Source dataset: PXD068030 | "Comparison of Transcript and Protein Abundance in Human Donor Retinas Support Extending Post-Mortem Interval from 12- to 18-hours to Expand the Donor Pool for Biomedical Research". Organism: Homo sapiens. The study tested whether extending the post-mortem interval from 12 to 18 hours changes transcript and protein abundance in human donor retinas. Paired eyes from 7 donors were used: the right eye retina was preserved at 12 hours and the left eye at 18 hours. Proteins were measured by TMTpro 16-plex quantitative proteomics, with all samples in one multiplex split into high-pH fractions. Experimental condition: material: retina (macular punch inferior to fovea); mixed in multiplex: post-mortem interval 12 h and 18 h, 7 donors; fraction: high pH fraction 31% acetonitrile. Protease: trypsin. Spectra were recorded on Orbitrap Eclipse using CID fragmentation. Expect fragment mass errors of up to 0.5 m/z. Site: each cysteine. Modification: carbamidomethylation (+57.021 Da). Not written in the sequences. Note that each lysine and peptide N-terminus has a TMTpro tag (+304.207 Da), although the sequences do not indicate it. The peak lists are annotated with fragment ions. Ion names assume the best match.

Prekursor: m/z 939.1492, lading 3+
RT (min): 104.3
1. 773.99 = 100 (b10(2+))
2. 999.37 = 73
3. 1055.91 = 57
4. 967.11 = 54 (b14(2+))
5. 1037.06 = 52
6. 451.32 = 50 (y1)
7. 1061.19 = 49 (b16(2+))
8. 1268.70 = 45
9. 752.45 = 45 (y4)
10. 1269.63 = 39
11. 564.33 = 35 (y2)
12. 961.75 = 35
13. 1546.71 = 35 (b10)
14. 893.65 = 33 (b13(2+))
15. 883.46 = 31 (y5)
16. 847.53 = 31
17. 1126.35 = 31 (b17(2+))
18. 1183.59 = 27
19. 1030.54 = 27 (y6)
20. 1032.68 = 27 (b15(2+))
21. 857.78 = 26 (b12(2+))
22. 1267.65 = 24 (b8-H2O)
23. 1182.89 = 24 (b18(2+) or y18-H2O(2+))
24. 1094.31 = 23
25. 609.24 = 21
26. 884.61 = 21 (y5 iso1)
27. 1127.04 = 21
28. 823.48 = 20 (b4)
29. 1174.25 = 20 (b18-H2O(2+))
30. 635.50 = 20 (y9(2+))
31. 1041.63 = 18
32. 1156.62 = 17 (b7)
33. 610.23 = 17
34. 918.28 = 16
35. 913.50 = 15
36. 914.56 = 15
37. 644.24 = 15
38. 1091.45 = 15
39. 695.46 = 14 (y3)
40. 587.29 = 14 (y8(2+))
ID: EYIIEGFENM[+15.9949]PAAFMGMLK (almost certain)
PTMs: oxidation on M10; Monoisotopic mass: 2814.4292 Da; Precursor mass error: -1.2 ppm; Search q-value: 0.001; Protein: Prostaglandin reductase 1 (PTGR1, Q14914); Measured neutral mass: 2814.426 Da; Order taken from the database: E1-I4, E5-F7, E8-M10